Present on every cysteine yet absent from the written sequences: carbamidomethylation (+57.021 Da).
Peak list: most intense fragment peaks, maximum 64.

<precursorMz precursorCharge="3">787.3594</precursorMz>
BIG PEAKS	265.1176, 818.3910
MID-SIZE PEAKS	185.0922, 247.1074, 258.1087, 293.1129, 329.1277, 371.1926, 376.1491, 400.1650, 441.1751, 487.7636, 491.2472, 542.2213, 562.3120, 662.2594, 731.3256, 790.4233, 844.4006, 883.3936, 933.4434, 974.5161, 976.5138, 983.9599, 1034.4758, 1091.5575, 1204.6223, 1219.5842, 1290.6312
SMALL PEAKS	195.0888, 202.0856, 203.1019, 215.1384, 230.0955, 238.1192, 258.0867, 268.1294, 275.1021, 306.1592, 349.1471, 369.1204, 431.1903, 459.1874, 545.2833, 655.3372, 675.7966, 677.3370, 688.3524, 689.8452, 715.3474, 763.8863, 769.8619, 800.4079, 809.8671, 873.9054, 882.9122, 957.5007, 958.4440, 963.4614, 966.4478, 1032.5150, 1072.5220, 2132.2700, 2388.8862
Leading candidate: EYTTTEPCAAFDLLAGECRR (prob. 0.99)
Mods: only the fixed ones
Calculated mass: 2359.0573 Da
Precursor mass error: -0.4 ppm
Intensity explained: 63%
Cleavages seen: 10 of 19
Source protein: Soluble NSF attachment protein, SNAP family protein (LMXM_02_0310, E9AJJ4)
Species: Leishmania mexicana
Measured neutral mass: 2359.056 Da
What each peak is:
mz,ion
818.3910,y14++
265.1176,a2
974.5161,y8
329.1277,int PCA
185.0922,int TT-H2O
933.4434,y16++
258.1087,int AGE
1034.4758,y18++
376.1491,b3-H2O
487.7636,y8++
293.1129,b2
1290.6312,y11-NH3
371.1926,int LAGE
662.2594,int PCAAFD
731.3256,y6-NH3
983.9599,y17++
1219.5842,y10-NH3
400.1650,int PCAA
844.4006,y7-NH3
491.2472,y3
1072.5220,y9-NH3
275.1021,b2-H2O
809.8671,y14-NH3++
203.1019,int TT
873.9054,y15-H2O++
689.8452,y12++
957.5007,y8-NH3
882.9122,y15++
545.2833,y9++
769.8619,y13++

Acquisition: Sample origin: Leishmania mexicana MHOM/GT/2001/U1103. Sample details: strain: MHOM/GT/2001/U1103 Cas9 T7; material: flagellar skeletons (axonemes) of promastigotes; genotype: parental (Cas9 T7); extract: detergent- and salt-insoluble flagellar skeleton fraction. Protease for the digest: trypsin. Tandem mass spectra were obtained on Q Exactive by means of HCD fragmentation.